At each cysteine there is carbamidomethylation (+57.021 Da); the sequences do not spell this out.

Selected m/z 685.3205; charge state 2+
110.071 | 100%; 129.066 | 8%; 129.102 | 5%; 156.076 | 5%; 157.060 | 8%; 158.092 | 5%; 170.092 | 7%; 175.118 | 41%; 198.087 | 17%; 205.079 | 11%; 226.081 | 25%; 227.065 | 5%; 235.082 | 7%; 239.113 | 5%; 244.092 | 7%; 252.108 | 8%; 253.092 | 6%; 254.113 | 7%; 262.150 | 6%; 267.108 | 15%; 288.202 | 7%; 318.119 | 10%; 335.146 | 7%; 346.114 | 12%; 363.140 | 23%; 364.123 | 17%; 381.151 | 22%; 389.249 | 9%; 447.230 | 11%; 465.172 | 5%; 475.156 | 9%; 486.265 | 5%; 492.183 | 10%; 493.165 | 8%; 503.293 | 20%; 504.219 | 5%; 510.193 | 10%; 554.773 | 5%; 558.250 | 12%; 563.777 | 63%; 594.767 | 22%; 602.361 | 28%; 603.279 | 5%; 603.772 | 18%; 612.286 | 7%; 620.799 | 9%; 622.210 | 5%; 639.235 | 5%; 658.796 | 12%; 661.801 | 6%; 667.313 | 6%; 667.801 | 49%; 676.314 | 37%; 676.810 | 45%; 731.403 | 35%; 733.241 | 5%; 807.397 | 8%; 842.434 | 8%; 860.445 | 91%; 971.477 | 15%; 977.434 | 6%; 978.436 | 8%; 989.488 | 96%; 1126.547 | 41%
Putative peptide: Q[+0.9840]NHEEEVNTLR
Reliability: weak, 60%
Competing matches: QN[+0.9840]HEEEVNTLR (weak, 40%)
The peaks do not settle the modification site.
From protein: Keratin, type I cuticular Ha3-II (Krt33b, Q61897)
Protein positions: 192-202
Organism: Mus musculus
Peak annotations, assuming the first: y1+ = 175.118, y2+ = 288.202, y3+ = 389.249, y4+ = 503.293, y5+ = 602.361, y6+ = 731.403, y7+ = 860.445, y8+ = 989.488, y9+ = 1126.547, y9++ = 563.777, y10++ = 620.799, b2+ = 244.092, b3+ = 381.151, b4+ = 510.193, b5+ = 639.235, y1-NH3+ = 158.092, y4-NH3+ = 486.265, y7-H2O+ = 842.434, y8-H2O+ = 971.477, y9-H2O++ = 554.773, y10-NH3++ = 612.286, b2-H2O+ = 226.081, b2-NH3+ = 227.065, b3-H2O+ = 363.140, b3-NH3+ = 364.123, b4-H2O+ = 492.183, b4-NH3+ = 493.165, b5-NH3+ = 622.210, parent-H2O++ = 676.314, parent-NH3++ = 676.810, int. HE-CO = 239.113, int. NH = 252.108, int. HE = 267.108, imm. H = 110.071

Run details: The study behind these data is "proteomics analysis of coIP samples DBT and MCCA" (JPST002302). The biological material was derived from Mus musculus. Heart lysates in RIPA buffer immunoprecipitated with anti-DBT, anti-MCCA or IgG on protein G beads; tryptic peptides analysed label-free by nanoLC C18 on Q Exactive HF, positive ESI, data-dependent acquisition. Sample conditions: treatment: anti-MCCA antibody pull-down. Proteolytic enzyme: trypsin. How were the ions fragmented? By HCD.